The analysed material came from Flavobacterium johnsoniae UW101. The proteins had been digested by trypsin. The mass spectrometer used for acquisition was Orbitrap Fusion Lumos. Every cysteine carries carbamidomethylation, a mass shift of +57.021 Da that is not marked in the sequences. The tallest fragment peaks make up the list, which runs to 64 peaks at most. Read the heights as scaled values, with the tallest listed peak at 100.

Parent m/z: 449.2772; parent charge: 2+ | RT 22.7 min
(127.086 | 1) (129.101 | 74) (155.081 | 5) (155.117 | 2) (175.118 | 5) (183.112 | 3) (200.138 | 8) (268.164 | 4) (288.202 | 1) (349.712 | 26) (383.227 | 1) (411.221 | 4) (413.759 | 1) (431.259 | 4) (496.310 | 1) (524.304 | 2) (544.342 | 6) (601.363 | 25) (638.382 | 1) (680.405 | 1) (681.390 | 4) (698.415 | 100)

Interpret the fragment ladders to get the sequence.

Precursor: m/z 449.2772; charge: 2+; neutral mass: 896.540 Da.

y series, reading in from the C-terminus, initial value water plus a proton (19.018):
y1 175.118: +156.100 = R
y2 288.202: +113.084 = L/I
y3 431.259: +143.057 = E(+14.02)
y4 544.342: +113.083 = L/I
y5 601.363: +57.021 = G
y6 698.415: +97.052 = P
From the end of the y ladder to the whole peptide (MH+): 199.13 = possibly A + K (order not shown)

Sequence with mass gaps: [199.13 Da]PGLE[+14.0157]LR. Leu and Ile weigh the same, so both are written L.

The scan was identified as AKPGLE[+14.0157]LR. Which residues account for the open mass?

The gap of 199.13 is AK, calculated 199.132.
The whole peptide comes to 896.544 Da, against 896.540 measured.

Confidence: fairly high
Peak assignments: PG-CO internal 127.086, PG internal 155.081, y1 175.118, b2-NH3 183.112, b2 200.138, PGL internal 268.164, y2 288.202, y6 2+ 349.712, PGLE[+14.0157] internal 411.221, y7 2+ 413.759, y3 431.259, PGLE[+14.0157]L internal 524.304, y4 544.342, y5 601.363, y6-H2O 680.405, y6-NH3 681.390, y6 698.415